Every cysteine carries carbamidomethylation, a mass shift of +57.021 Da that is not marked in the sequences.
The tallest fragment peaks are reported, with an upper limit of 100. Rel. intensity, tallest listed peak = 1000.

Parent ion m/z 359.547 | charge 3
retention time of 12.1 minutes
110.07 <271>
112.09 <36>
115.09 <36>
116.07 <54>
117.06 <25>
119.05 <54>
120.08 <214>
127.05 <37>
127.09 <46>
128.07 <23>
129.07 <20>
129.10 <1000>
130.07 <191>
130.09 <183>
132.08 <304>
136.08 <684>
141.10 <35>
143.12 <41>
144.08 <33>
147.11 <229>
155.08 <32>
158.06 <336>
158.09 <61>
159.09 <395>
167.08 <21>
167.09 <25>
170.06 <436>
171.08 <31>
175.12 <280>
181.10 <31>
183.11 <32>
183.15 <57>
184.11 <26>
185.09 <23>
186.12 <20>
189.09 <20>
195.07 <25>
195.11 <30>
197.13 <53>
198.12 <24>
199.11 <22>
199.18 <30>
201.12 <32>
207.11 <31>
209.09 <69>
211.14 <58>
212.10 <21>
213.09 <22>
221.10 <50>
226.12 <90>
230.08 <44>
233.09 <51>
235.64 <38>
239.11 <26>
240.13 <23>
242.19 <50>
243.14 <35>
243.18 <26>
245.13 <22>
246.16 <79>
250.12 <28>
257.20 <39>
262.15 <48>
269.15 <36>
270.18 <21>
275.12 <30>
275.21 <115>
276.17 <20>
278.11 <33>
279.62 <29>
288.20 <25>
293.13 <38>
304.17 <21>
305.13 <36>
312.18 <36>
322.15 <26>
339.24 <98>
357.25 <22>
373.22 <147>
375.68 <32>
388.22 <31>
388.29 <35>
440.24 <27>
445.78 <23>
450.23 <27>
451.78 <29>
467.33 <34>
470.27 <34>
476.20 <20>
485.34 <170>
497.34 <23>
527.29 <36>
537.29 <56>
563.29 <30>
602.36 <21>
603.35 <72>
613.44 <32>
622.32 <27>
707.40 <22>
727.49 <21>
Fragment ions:
m/z 147.11: y1
m/z 275.21: y2
m/z 388.29: y3
m/z 485.34: y4
m/z 243.18: y4^2+
m/z 613.44: y5
m/z 445.78: y7^2+
m/z 129.10: y1-H2O
m/z 130.09: y1-NH3
m/z 257.20: y2-H2O
m/z 467.33: y4-H2O
m/z 322.15: a2
m/z 339.24: int(KPL)
m/z 136.08: immonium Y
m/z 159.09: immonium W
Candidates:
#1 WYNKPLKK (very strong, 99%)
PTMs: none; Formula: C53H81N13O11; Share of listed intensity explained: 39%; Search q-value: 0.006; From protein: Serine/threonine-protein kinase Chk1 (CHEK1, O14757); Taxon: Homo sapiens; Observed mass: 1075.619 Da; Stretches of unproven order: Y2-N3
Likely interfering peptide: KTSAYGPPTR, charge 3, m/z 359.86; its peaks: y1 175.12, y2 276.17, y3 373.22, b4 388.22, y4 470.27, y5 527.29

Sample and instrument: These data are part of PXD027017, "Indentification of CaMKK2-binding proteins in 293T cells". This one is from Homo sapiens. Experimental condition: strain: HEK293T; material: cells; genotype: overexpression of Flag-CaMKK2; treatment: pull-down with bait Flag-CaMKK2; extract: anti-Flag immunoprecipitate. Enzyme used for proteolysis: trypsin. The measurements used Q Exactive as the mass spectrometer and HCD for fragmentation.